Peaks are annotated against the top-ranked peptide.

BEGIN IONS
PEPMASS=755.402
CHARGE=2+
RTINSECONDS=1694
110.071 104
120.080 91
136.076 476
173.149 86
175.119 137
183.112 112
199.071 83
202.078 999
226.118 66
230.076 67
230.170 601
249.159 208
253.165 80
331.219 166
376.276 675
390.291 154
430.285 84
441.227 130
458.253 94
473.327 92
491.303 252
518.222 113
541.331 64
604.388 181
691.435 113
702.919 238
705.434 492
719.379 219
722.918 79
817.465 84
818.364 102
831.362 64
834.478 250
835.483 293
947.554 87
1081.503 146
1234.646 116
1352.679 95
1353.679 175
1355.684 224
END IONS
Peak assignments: {"376.276": "y1", "230.170": "intact tag", "705.434": "y4", "136.076": "imm(Y)", "491.303": "y2", "834.478": "y5", "249.159": "a2", "604.388": "y3", "947.554": "y6"}
Best hit: IYGDNLETLDK[TMT6plex]
Est. probability: 0.99
Modifications: a TMT 6/10/11-plex tag on K11
Intensity explained: 41%
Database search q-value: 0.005

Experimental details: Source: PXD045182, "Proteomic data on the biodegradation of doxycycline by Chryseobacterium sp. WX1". Sample source (organism): Chryseobacterium sp. P567. Experimental condition: strain: WX1; material: cells; time: 24 h; medium: doxycycline degradation medium. The digestion used trypsin. Tandem mass spectra were obtained on Orbitrap Exploris 480 by means of HCD fragmentation.